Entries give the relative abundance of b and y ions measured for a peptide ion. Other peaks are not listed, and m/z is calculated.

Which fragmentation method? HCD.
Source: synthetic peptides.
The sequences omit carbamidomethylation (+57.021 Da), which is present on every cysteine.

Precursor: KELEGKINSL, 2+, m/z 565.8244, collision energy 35
pico 132.102 intens. 27 y1, pico 219.134 intens. 57 y2, pico 258.145 intens. 33 b2
pico 333.177 intens. 17 y3, pico 371.229 intens. 37 b3, pico 399.740 intens. 7 b7 2+
pico 446.261 intens. 10 y4, pico 456.761 intens. 13 b8 2+, pico 500.271 intens. 47 b4
pico 631.377 intens. 73 y6, pico 685.388 intens. 47 b6, pico 760.420 intens. 60 y7
pico 798.472 intens. 33 b7, pico 873.504 intens. 100 y8, pico 912.515 intens. 17 b8
pico 1002.547 intens. 60 y9

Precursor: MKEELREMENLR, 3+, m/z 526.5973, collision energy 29
pico 175.119 intens. 1 y1, pico 260.143 intens. 3 b2, pico 389.185 intens. 2 b3
pico 402.246 intens. 1 y3, pico 474.240 intens. 1 y7 2+, pico 530.782 intens. 11 y8 2+
pico 531.289 intens. 4 y4, pico 595.303 intens. 12 y9 2+, pico 659.825 intens. 100 y10 2+
pico 723.872 intens. 46 y11 2+, pico 791.372 intens. 1 y6

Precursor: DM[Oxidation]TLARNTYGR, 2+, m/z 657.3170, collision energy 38
pico 175.119 intens. 79 y1, pico 232.140 intens. 24 y2, pico 263.070 intens. 38 b2
pico 364.117 intens. 21 b3, pico 395.204 intens. 41 y3, pico 419.220 intens. 21 y7 2+
pico 475.762 intens. 100 y8 2+, pico 496.251 intens. 38 y4, pico 526.286 intens. 45 y9 2+
pico 599.803 intens. 21 y10 2+, pico 610.294 intens. 69 y5, pico 837.433 intens. 7 y7

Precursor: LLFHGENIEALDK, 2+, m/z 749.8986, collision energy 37
pico 147.113 intens. 63 y1, pico 227.175 intens. 50 b2, pico 262.140 intens. 100 y2
pico 374.244 intens. 2 b3, pico 375.224 intens. 35 y3, pico 406.208 intens. 4 b7 2+
pico 446.261 intens. 46 y4, pico 511.303 intens. 14 b4, pico 527.272 intens. 2 b9 2+
pico 563.280 intens. 60 y10 2+, pico 568.324 intens. 9 b5, pico 575.304 intens. 20 y5
pico 636.815 intens. 12 y11 2+, pico 688.388 intens. 6 y6, pico 693.357 intens. 2 y12 2+
pico 697.367 intens. 16 b6, pico 802.430 intens. 11 y7, pico 811.410 intens. 53 b7
pico 924.494 intens. 29 b8, pico 931.473 intens. 10 y8, pico 988.495 intens. 69 y9
pico 1053.536 intens. 27 b9, pico 1124.573 intens. 20 b10, pico 1125.553 intens. 29 y10
pico 1237.658 intens. 2 b11, pico 1272.622 intens. 10 y11, pico 1352.684 intens. 2 b12

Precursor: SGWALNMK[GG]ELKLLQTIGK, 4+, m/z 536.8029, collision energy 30
pico 145.061 intens. 33 b2, pico 147.113 intens. 9 y1, pico 204.134 intens. 25 y2
pico 317.218 intens. 10 y3, pico 331.140 intens. 29 b3, pico 402.177 intens. 20 b4
pico 418.266 intens. 19 y4, pico 450.797 intens. 11 y8 2+, pico 462.289 intens. 4 y11 3+
pico 505.969 intens. 12 y12 3+, pico 507.340 intens. 19 y9 2+, pico 515.261 intens. 6 b5
pico 543.983 intens. 10 y13 3+, pico 546.325 intens. 21 y5, pico 571.861 intens. 25 y10 2+
pico 581.678 intens. 22 y14 3+, pico 605.357 intens. 23 y15 3+, pico 659.409 intens. 21 y6
pico 667.384 intens. 20 y16 3+, pico 686.391 intens. 5 y17 3+, pico 692.930 intens. 50 y11 2+
pico 758.450 intens. 44 y12 2+, pico 772.493 intens. 25 y7, pico 815.471 intens. 100 y13 2+
pico 872.013 intens. 51 y14 2+, pico 900.588 intens. 4 y8, pico 907.532 intens. 52 y15 2+
pico 1013.672 intens. 4 y9, pico 1142.714 intens. 3 y10

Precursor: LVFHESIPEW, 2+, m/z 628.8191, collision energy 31
pico 205.097 intens. 61 y1, pico 213.160 intens. 6 b2, pico 334.140 intens. 10 y2
pico 431.193 intens. 100 y3, pico 449.209 intens. 5 y7 2+, pico 497.287 intens. 16 b4
pico 626.330 intens. 28 b5, pico 713.362 intens. 52 b6, pico 826.446 intens. 60 b7
pico 923.499 intens. 3 b8, pico 1052.541 intens. 21 b9

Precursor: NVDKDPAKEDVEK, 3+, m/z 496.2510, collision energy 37
pico 147.113 intens. 62 y1, pico 214.119 intens. 25 b2, pico 276.155 intens. 28 y2
pico 329.146 intens. 10 b3, pico 335.164 intens. 3 b6 2+, pico 374.198 intens. 5 y6 2+
pico 375.224 intens. 28 y3, pico 409.716 intens. 6 y7 2+, pico 457.241 intens. 4 b4
pico 458.243 intens. 100 y8 2+, pico 490.251 intens. 27 y4, pico 499.251 intens. 2 b9 2+
pico 515.756 intens. 10 y9 2+, pico 556.765 intens. 2 b10 2+, pico 572.267 intens. 54 b5
pico 579.804 intens. 19 y10 2+, pico 606.299 intens. 1 b11 2+, pico 619.293 intens. 55 y5
pico 637.317 intens. 50 y11 2+, pico 686.851 intens. 6 y12 2+, pico 740.357 intens. 4 b7
pico 747.388 intens. 48 y6, pico 818.425 intens. 39 y7, pico 915.478 intens. 85 y8
pico 1030.505 intens. 18 y9

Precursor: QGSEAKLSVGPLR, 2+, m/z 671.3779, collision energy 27
pico 175.119 intens. 20 y1, pico 385.256 intens. 9 y3, pico 402.162 intens. 10 b4
pico 442.277 intens. 44 y4, pico 470.801 intens. 21 y9 2+, pico 473.199 intens. 5 b5
pico 541.346 intens. 23 y5, pico 578.838 intens. 35 y11 2+, pico 601.294 intens. 9 b6
pico 607.349 intens. 30 y12 2+, pico 628.378 intens. 78 y6, pico 714.378 intens. 9 b7
pico 741.462 intens. 100 y7, pico 869.557 intens. 46 y8, pico 900.479 intens. 10 b9
pico 940.594 intens. 50 y9, pico 1069.636 intens. 9 y10, pico 1156.668 intens. 7 y11

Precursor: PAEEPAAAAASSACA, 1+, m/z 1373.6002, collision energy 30
pico 169.097 intens. 22 b2, pico 250.086 intens. 18 y2, pico 298.140 intens. 36 b3
pico 321.123 intens. 4 y3, pico 427.182 intens. 100 b4, pico 495.187 intens. 9 y5
pico 524.235 intens. 39 b5, pico 566.224 intens. 11 y6, pico 595.272 intens. 35 b6
pico 637.261 intens. 10 y7, pico 666.309 intens. 61 b7, pico 708.298 intens. 10 y8
pico 737.346 intens. 92 b8, pico 779.335 intens. 4 y9, pico 808.384 intens. 81 b9
pico 879.421 intens. 48 b10, pico 966.453 intens. 17 b11, pico 1053.485 intens. 8 b12
pico 1124.522 intens. 11 b13, pico 1284.552 intens. 6 b14

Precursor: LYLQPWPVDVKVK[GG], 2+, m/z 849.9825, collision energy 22
pico 261.156 intens. 5 y1, pico 277.155 intens. 21 b2, pico 360.224 intens. 3 y2
pico 390.239 intens. 13 b3, pico 488.319 intens. 5 y3, pico 518.297 intens. 32 b4
pico 587.388 intens. 7 y4, pico 591.338 intens. 18 y9 2+, pico 615.350 intens. 3 b5
pico 655.367 intens. 14 y10 2+, pico 702.414 intens. 4 y5, pico 711.909 intens. 12 y11 2+
pico 793.440 intens. 4 y12 2+, pico 801.429 intens. 11 b6, pico 898.536 intens. 31 y7
pico 1084.615 intens. 5 y8, pico 1112.578 intens. 6 b9, pico 1181.668 intens. 100 y9
pico 1211.646 intens. 4 b10, pico 1438.809 intens. 3 b12

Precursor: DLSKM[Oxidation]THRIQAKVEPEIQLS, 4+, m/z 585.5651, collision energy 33
pico 106.050 intens. 45 y1, pico 110.071 intens. 8 imm(H), pico 219.134 intens. 33 y2
pico 229.118 intens. 14 b2, pico 316.150 intens. 2 b3, pico 347.193 intens. 1 y3
pico 444.245 intens. 2 b4, pico 475.926 intens. 1 b12 3+, pico 493.248 intens. 3 b8 2+
pico 508.949 intens. 2 b13 3+, pico 551.963 intens. 5 b14 3+, pico 557.311 intens. 3 y10 2+
pico 583.660 intens. 4 y15 3+, pico 584.314 intens. 7 b15 3+, pico 589.319 intens. 8 y5
pico 613.819 intens. 3 b10 2+, pico 627.328 intens. 100 b16 3+, pico 632.672 intens. 2 y16 3+
pico 665.023 intens. 59 b17 3+, pico 686.372 intens. 7 y6, pico 707.709 intens. 26 b18 3+
pico 713.385 intens. 9 b12 2+, pico 762.919 intens. 6 b13 2+, pico 827.441 intens. 30 b14 2+
pico 940.488 intens. 15 b16 2+, pico 948.504 intens. 6 y16 2+, pico 997.030 intens. 11 b17 2+

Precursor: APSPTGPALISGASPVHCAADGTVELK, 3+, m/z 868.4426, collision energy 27
pico 147.113 intens. 20 y1, pico 169.097 intens. 60 b2, pico 256.129 intens. 60 b3
pico 260.197 intens. 40 y2, pico 389.239 intens. 10 y3, pico 454.230 intens. 10 b5
pico 511.251 intens. 30 b6, pico 600.788 intens. 50 y11 2+, pico 646.377 intens. 40 y6
pico 679.341 intens. 10 b8, pico 698.848 intens. 40 y13 2+, pico 742.364 intens. 20 y14 2+
pico 761.404 intens. 10 y7, pico 770.910 intens. 20 b17 2+, pico 792.425 intens. 30 b9
pico 806.393 intens. 100 y16 2+, pico 832.441 intens. 20 y8, pico 849.909 intens. 60 y17 2+
pico 850.925 intens. 30 b18 2+, pico 886.443 intens. 10 b19 2+, pico 903.478 intens. 20 y9
pico 905.509 intens. 10 b10, pico 906.451 intens. 60 y18 2+, pico 962.993 intens. 20 y19 2+
pico 979.475 intens. 20 b21 2+, pico 1047.038 intens. 80 y21 2+, pico 1063.509 intens. 40 y10
pico 1075.549 intens. 90 y22 2+, pico 1126.073 intens. 40 y23 2+, pico 1172.566 intens. 30 b25 2+
pico 1174.599 intens. 100 y24 2+, pico 1200.568 intens. 20 y11, pico 1218.115 intens. 80 y25 2+
pico 1396.689 intens. 20 y13

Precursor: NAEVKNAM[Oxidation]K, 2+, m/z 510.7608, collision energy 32
pico 147.113 intens. 69 y1, pico 186.087 intens. 100 b2, pico 294.148 intens. 10 y2
pico 304.165 intens. 6 y5 2+, pico 315.130 intens. 65 b3, pico 353.699 intens. 9 y6 2+
pico 365.185 intens. 20 y3, pico 414.198 intens. 16 b4, pico 418.221 intens. 21 y7 2+
pico 453.739 intens. 69 y8 2+, pico 479.228 intens. 32 y4, pico 542.293 intens. 7 b5
pico 607.323 intens. 59 y5, pico 656.336 intens. 6 b6, pico 706.392 intens. 63 y6
pico 835.434 intens. 70 y7, pico 874.409 intens. 13 b8, pico 906.471 intens. 14 y8